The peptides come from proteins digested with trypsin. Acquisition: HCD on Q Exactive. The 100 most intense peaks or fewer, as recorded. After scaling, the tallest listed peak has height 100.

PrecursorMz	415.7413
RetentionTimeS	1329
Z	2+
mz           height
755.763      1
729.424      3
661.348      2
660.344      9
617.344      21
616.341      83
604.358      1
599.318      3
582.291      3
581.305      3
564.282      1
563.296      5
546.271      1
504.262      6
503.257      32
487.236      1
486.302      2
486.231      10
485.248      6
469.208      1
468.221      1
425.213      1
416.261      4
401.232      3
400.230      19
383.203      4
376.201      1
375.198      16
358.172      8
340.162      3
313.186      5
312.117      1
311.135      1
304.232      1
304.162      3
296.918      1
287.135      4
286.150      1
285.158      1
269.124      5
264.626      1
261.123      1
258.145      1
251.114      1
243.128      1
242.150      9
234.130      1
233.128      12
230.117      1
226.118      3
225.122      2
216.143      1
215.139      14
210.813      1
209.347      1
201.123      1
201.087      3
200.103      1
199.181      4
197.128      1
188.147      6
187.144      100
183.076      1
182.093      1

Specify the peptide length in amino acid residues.
7 residues long.

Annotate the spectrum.
187.144 is a2, 616.341 is y5, 503.257 is y4, 617.344 is y5 isotope, 375.198 is y3, 215.139 is b2, 486.231 is y4-NH3, 242.150 is internal IQ, 358.172 is y3-NH3, 188.147 is a2 isotope, 485.248 is y4-H2O, 504.262 is y4 isotope, 313.186 is internal IQA, 287.135 is y2-NH3, 201.087 is internal AE, 304.162 is y2, 729.424 is y6, 599.318 is y5-NH3, 200.103 is internal QA, 286.150 is y2-H2O, 183.076 is internal AE-H2O, 487.236 is y4-NH3 isotope, 376.201 is y3 isotope, 243.128 is y4-H2O++, 197.128 is b2-H2O, 216.143 is b2 isotope

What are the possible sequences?
TIIQAER
Certainty: firm, 99%
Also possible: none close